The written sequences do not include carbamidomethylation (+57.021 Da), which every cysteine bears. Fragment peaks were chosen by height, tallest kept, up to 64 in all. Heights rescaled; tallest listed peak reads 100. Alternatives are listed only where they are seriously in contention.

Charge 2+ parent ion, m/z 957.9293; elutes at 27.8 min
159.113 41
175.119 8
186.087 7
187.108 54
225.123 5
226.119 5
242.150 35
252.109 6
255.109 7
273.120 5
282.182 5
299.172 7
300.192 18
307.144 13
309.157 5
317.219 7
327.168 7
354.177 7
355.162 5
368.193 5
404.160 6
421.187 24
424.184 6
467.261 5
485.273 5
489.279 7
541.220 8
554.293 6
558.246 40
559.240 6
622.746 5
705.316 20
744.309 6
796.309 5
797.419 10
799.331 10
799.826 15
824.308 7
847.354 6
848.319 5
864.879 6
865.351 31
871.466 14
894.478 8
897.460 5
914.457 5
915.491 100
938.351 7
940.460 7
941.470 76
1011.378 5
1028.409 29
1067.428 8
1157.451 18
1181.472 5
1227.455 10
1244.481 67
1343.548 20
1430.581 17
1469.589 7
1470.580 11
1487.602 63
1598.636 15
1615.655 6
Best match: SVLQGSVSEYCFHNCK (99%)
Modified residues: only the fixed ones | Chemical formula: C81H123N23O27S2 | Monoisotopic mass: 1913.8400 Da | Backbone bonds with an ion: 13 of 15 | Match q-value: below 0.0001 | Neutral mass: 1913.844 Da
Peak identities: 159.113 -> a2, 186.087 -> int(QG), 187.108 -> b2, 242.150 -> int(LQ), 252.109 -> int(HN), 255.109 -> int(QGS-H2O), 273.120 -> int(QGS), 282.182 -> b3-H2O, 299.172 -> int(LQG), 300.192 -> b3, 307.144 -> y2, 404.160 -> y3-NH3, 421.187 -> y3, 467.261 -> b5-H2O, 485.273 -> b5, 541.220 -> y4-NH3, 554.293 -> b6-H2O, 558.246 -> y4, 622.746 -> y9(2+), 705.316 -> y5, 744.309 -> y12(2+), 799.331 -> y13-H2O(2+), 799.826 -> y13-NH3(2+), 848.319 -> y6-NH3, 864.879 -> y14(2+), 865.351 -> y6, 1011.378 -> y7-NH3, 1028.409 -> y7, 1157.451 -> y8, 1227.455 -> y9-NH3, 1244.481 -> y9, 1343.548 -> y10, 1430.581 -> y11, 1469.589 -> y12-H2O, 1470.580 -> y12-NH3, 1487.602 -> y12, 1598.636 -> y13-NH3, 1615.655 -> y13

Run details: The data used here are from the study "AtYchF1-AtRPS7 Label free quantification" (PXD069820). The specimen is from Arabidopsis thaliana. Sample details: material: whole seedlings; time: 11 days old. Proteolytic enzyme: trypsin. Instrument used: Orbitrap Fusion Lumos. Fragmentation used: HCD.